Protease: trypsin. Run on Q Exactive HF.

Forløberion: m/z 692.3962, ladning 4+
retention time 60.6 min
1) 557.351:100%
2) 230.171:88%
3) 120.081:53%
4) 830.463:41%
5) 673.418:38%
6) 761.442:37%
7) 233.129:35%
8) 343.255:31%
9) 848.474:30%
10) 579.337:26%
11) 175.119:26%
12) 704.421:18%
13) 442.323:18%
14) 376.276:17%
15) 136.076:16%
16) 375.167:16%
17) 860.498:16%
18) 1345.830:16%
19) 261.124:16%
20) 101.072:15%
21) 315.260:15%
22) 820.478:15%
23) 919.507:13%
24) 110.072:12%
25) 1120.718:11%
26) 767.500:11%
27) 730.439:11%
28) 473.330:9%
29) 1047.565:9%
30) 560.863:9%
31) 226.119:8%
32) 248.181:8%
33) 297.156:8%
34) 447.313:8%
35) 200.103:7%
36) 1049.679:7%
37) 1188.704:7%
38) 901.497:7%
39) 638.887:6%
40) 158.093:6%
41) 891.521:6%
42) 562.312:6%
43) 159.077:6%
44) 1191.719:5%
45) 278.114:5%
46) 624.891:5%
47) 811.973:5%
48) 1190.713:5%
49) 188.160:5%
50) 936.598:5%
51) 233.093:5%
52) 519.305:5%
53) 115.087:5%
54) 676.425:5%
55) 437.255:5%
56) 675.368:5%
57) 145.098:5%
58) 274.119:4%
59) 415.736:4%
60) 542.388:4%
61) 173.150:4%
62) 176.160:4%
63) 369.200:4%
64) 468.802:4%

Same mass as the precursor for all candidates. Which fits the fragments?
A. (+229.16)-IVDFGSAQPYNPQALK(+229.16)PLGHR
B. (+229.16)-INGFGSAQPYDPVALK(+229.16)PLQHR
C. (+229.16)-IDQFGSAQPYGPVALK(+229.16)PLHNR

A.

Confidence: 0.99
Peak assignments: [(175.119, "y1"), (369.200, "y3"), (579.337, "y5"), (936.598, "y6"), (468.802, "y6(2+)"), (1049.679, "y7"), (1120.718, "y8"), (560.863, "y8(2+)"), (624.891, "y9(2+)"), (1345.830, "y10"), (673.418, "y10(2+)"), (730.439, "y11(2+)"), (811.973, "y12(2+)"), (860.498, "y13(2+)"), (343.255, "b1"), (442.323, "b2"), (557.351, "b3"), (704.421, "b4"), (761.442, "b5"), (848.474, "b6"), (919.507, "b7"), (1047.565, "b8"), (158.093, "y1-NH3"), (562.312, "y5-NH3"), (830.463, "b6-H2O"), (901.497, "b7-H2O"), (315.260, "a1"), (676.425, "a4"), (820.478, "a6"), (891.521, "a7"), (159.077, "int(SA)"), (200.103, "int(AQ)"), (226.119, "int(QP)"), (233.129, "int(PY-CO)"), (261.124, "int(PY)"), (278.114, "int(YN)"), (297.156, "int(AQP)"), (375.167, "int(PYN)"), (542.388, "int(ALK(+229.16))"), (767.500, "int(PQALK(+229.16))"), (101.072, "immonium Q"), (110.072, "immonium H"), (120.081, "immonium F"), (136.076, "immonium Y"), (230.171, "tag ion")]